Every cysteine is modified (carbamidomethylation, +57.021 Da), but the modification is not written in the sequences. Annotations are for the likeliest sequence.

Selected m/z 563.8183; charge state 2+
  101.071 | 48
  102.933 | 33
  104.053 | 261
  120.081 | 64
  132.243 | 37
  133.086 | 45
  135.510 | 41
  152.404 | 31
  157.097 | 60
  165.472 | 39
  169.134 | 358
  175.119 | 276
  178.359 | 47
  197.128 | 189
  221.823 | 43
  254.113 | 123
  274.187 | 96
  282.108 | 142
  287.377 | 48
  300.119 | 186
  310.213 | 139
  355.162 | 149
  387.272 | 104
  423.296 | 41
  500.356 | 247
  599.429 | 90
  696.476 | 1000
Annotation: 101.07 [immonium Q] | 104.05 [immonium M] | 169.13 [int(PV-CO)] | 175.12 [y1] | 197.13 [int(PV)] | 274.19 [y2] | 282.11 [b3-H2O] | 300.12 [b3] | 310.21 [int(PVL)] | 387.27 [y3] | 423.30 [int(PVLL)] | 500.36 [y4] | 599.43 [y5] | 696.48 [y6]
First choice: (-17.03)-QSTMPVLLVR (0.99)
Mods: cyclisation to pyroglutamate on the N-terminus
Elemental formula: C50H87N13O14S
Explained intensity: 81%
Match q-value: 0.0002
From protein: Universal stress protein (H16_A3519, Q0K5Z3)
Species: Cupriavidus necator
Measured neutral mass: 1125.622 Da
Residues the ladder does not order: Q1-T3

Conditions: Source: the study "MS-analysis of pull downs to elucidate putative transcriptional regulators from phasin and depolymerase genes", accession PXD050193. The sample is from Cupriavidus necator H16. Experimental condition: strain: Re2058/pCB113 (derived from H16); material: promoter pull-down eluate from crude protein extract; medium: mineral salts medium with canola oil and urea; treatment: promoter DNA pull-down. Protease for the digest: trypsin. Spectra were acquired on Q Exactive HF. Peaks come from MaxQuant's processed lists, in which most multiply charged fragments are given as 1+.